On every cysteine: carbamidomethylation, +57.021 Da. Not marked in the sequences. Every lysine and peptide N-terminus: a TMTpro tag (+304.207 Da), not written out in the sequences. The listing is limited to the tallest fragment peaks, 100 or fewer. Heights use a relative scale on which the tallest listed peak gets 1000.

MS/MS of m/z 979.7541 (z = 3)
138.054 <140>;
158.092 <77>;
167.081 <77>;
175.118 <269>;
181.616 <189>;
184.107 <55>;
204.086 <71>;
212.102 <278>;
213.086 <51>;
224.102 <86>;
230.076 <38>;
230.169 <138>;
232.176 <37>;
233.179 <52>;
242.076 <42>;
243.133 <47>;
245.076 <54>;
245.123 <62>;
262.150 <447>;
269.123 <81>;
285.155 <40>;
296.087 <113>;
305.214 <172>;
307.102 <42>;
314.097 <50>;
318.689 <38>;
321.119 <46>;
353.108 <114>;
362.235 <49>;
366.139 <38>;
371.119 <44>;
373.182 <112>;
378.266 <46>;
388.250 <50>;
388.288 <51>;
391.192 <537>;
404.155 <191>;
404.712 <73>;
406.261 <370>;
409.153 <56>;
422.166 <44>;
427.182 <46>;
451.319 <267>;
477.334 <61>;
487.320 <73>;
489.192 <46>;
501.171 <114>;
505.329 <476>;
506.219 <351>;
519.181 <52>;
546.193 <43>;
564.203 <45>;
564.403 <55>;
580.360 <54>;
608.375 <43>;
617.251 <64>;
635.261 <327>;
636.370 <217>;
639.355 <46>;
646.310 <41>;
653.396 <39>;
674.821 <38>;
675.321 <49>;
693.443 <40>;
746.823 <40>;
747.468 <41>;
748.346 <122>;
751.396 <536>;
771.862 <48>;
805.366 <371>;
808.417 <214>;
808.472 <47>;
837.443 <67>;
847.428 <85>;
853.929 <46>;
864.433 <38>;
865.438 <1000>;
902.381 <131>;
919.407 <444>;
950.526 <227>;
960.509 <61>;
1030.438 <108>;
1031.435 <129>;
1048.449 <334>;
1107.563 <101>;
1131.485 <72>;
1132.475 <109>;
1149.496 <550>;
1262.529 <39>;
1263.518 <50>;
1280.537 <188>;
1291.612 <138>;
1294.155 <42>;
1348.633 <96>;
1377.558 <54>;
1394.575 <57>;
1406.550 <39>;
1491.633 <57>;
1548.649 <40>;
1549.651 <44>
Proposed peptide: TVMDGGLES[+79.9663]DGPNMTENGLEDESR (confident, 99%)
Mass error: +0.9 ppm
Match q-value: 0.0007
Species: Homo sapiens
Order taken from the database: L7-E8, S9-D10
Assignments: 158.092 y1-NH3+, 175.118 y1+, 184.107 internal PN-CO, 212.102 internal PN, 230.076 internal DGG, 243.133 internal LE, 245.076 internal ED, 245.123 y2-NH3+, 262.150 y2+, 269.123 internal GPN, 285.155 internal NGL, 305.214 cleaved tag, 373.182 y3-H2O+, 378.266 a1+, 391.192 y3+, 406.261 b1+, 477.334 a2+, 487.320 b2-H2O+, 489.192 y4-NH3+, 505.329 b2+, 506.219 y4+, 608.375 a3+, 617.251 y5-H2O+, 635.261 y5+, 636.370 b3+, 748.346 y6+, 751.396 b4+, 805.366 y7+, 808.417 b5+, 837.443 a6+, 847.428 b6-H2O+, 865.438 b6+, 902.381 y8-NH3+, 919.407 y8+, 960.509 b7-H2O+, 1030.438 y9-H2O+, 1031.435 y9-H2O+ M+1, 1048.449 y9+, 1107.563 b8+, 1131.485 y10-H2O+, 1132.475 y10-NH3+, 1149.496 y10+, 1262.529 y11-H2O+, 1263.518 y11-NH3+, 1280.537 y11+, 1291.612 b10-H3PO4+, 1348.633 b11-H3PO4+, 1377.558 y12-NH3+, 1394.575 y12+, 1491.633 y13+, 1548.649 y14+, 1549.651 y14+ M+1

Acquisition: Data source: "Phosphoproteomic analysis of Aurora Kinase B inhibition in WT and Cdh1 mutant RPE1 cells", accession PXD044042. Species of origin: Homo sapiens. Recorded for this sample: strain: RPE1; material: cells; tmt mix: wild type and Cdh1 mutant, barasertib and untreated. Enzyme: trypsin. Acquisition: HCD on Orbitrap Eclipse.